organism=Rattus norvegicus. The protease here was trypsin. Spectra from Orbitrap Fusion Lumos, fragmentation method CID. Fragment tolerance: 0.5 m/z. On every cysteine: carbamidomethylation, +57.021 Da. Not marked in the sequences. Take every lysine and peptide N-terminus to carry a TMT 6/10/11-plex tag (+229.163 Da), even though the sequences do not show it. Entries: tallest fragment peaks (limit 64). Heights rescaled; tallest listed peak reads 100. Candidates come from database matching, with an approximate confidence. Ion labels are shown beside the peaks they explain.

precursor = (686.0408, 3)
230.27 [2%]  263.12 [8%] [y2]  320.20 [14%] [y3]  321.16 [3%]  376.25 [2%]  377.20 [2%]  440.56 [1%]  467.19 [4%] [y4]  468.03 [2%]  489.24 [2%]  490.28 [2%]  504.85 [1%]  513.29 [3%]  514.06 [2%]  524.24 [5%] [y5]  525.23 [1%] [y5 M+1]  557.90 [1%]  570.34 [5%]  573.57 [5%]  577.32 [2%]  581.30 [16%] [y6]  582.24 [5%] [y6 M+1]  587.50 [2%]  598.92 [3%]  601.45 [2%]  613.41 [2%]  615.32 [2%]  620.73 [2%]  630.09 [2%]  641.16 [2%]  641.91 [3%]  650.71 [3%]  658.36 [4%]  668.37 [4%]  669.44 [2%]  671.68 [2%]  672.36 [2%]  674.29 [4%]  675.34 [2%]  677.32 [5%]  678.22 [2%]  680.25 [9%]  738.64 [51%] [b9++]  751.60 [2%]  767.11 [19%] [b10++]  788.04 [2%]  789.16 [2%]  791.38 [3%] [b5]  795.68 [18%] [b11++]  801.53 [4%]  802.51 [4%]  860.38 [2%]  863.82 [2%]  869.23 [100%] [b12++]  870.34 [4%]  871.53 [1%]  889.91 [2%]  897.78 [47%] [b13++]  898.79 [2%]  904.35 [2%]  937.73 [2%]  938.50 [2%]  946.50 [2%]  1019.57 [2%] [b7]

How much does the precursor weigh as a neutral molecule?
Neutral mass: 2055.101 Da; formula: (m/z − 1.00728) × 3.

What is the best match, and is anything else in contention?
GFEDLLDKVGGFGPF, 99%